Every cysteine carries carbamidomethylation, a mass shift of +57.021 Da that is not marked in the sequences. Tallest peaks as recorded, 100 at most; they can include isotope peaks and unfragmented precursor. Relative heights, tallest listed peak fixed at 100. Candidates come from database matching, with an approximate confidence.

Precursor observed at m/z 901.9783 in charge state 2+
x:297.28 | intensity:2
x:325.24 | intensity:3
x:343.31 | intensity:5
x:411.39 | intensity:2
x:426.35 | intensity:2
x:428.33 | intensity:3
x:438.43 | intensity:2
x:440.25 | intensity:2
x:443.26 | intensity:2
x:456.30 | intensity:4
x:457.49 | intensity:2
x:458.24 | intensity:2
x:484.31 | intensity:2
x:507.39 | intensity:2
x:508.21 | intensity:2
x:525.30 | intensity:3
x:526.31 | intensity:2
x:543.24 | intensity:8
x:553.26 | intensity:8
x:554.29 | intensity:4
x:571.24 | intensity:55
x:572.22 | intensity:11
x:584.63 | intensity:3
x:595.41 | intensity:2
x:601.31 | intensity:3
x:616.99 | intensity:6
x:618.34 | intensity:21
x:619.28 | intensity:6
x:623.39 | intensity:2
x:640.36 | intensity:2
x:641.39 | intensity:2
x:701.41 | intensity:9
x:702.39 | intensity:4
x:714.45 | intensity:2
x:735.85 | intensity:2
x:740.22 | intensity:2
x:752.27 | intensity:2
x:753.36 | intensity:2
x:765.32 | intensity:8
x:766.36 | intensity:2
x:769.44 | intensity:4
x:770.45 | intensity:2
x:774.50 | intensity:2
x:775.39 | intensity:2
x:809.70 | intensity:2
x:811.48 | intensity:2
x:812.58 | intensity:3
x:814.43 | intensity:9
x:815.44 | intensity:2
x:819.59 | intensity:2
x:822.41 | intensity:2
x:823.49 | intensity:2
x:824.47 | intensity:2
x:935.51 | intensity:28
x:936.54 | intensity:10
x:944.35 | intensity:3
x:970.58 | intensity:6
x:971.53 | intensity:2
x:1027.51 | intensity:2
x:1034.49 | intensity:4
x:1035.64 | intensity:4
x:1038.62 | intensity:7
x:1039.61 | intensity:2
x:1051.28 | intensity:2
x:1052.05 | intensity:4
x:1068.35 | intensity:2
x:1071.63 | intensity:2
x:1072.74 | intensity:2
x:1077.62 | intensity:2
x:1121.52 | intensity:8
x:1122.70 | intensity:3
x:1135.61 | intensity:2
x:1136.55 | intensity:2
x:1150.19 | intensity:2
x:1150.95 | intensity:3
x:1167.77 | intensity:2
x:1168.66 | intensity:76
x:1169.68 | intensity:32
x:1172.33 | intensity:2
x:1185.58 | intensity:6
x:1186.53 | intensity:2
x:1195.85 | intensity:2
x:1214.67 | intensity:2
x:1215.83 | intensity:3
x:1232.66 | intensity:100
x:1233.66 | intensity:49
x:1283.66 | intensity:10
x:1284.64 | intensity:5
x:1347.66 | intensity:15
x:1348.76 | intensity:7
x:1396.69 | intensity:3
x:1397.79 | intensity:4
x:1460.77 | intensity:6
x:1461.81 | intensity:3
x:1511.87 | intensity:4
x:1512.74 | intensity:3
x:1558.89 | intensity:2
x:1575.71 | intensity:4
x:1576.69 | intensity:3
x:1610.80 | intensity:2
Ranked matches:
  KVDIDPTVGLM(ox)PFQAR (0.99)
Calculated mass: 1801.9397 Da
Explained intensity: 74%
Protein match: Succinate--CoA ligase [ADP-forming] subunit beta (sucC, Q6MGW1)
Species: Bdellovibrio bacteriovorus
Order not shown by the fragments: K1-V2, P6-T7, G9-L10, P12-R16
Annotation: 618.34 y5, 765.32 y6, 935.51 y8, 1034.49 y9, 1232.66 y11, 616.99 y11++, 1347.66 y12, 1460.77 y13, 1575.71 y14, 343.31 b3, 456.30 b4, 571.24 b5, 769.44 b7, 1038.62 b10, 1185.58 b11, 601.31 y5-NH3, 325.24 b3-H2O, 553.26 b5-H2O, 1168.66 b11-NH3, 428.33 a4, 543.24 a5, 640.36 a6, 457.49 b4 isotope, 572.22 b5 isotope, 619.28 y5 isotope, 766.36 y6 isotope, 770.45 b7 isotope, 936.54 y8 isotope, 1039.61 b10 isotope, 1169.68 b11-NH3 isotope, 1186.53 b11 isotope, 1233.66 y11 isotope, 1348.76 y12 isotope, 1461.81 y13 isotope, 1576.69 y14 isotope

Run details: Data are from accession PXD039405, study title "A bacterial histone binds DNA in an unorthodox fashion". Recorded for this sample: organism: Bdellovibrio bacteriovorus; material: cells; extract: sucrose gradient top fraction (soluble cytosolic proteins); method: LTQ Orbitrap Velos, CID, 120 min stepped gradient. The peptides come from proteins digested with trypsin. Note that fragmentation was by CID. Low-resolution MS/MS; allow 0.5 m/z on fragment masses.